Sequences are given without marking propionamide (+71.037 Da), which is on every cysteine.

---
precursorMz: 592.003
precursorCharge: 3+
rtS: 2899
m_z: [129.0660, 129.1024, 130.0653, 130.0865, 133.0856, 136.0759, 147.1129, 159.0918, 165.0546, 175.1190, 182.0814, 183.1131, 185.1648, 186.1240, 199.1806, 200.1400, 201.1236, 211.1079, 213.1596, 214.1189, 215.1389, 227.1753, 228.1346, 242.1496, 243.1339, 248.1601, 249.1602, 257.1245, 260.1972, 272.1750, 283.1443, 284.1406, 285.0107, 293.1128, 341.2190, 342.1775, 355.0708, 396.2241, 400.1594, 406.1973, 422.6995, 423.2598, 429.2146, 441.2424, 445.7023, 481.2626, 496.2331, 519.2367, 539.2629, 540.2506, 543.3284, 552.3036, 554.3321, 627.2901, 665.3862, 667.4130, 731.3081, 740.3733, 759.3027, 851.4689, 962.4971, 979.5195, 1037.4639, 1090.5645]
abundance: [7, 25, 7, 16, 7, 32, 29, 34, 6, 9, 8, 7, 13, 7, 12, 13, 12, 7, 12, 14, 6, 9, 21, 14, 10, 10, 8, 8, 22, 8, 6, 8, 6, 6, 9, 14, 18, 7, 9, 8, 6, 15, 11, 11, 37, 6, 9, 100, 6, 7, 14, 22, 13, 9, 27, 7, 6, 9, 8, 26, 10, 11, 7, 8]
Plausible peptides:
#1 GGVQVLLQQWIEYIK | confident, 99%
Mods: none; Molecular formula: C84H132N20O22; Calculated mass: 1772.9825 Da; Share of listed intensity explained: 43%; Bond coverage: 12 of 14; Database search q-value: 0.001; Source protein: Cullin-4B (CUL4B, Q13620); Organism: Homo sapiens; Neutral mass: 1772.987 Da; Order taken from the database: G1-V3
What each peak is: 129.1024 is y1-H2O | 130.0865 is y1-NH3 | 136.0759 is imm(Y) | 147.1129 is y1 | 159.0918 is imm(W) | 186.1240 is a3 | 214.1189 is b3 | 260.1972 is y2 | 341.2190 is internal QVL | 342.1775 is b4 | 406.1973 is internal IEY | 423.2598 is y3 | 429.2146 is internal WIE | 441.2424 is b5 | 481.2626 is y7-H2O++ | 552.3036 is y4 | 554.3321 is b6 | 665.3862 is y5 | 667.4130 is b7 | 851.4689 is y6 | 962.4971 is y7-NH3 | 979.5195 is y7 | 1090.5645 is y8-NH3

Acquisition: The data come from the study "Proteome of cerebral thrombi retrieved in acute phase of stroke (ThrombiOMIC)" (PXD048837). The biological material was derived from Homo sapiens. Recorded for this sample: material: cerebral thrombus; clinical group: acute ischemic stroke with large vessel occlusion; treatment: mechanical thrombectomy; extract: gel portion 130-40 kDa, in-gel tryptic digest. The proteins underwent trypsin digestion. The instrument was Q Exactive, and the fragmentation method was HCD.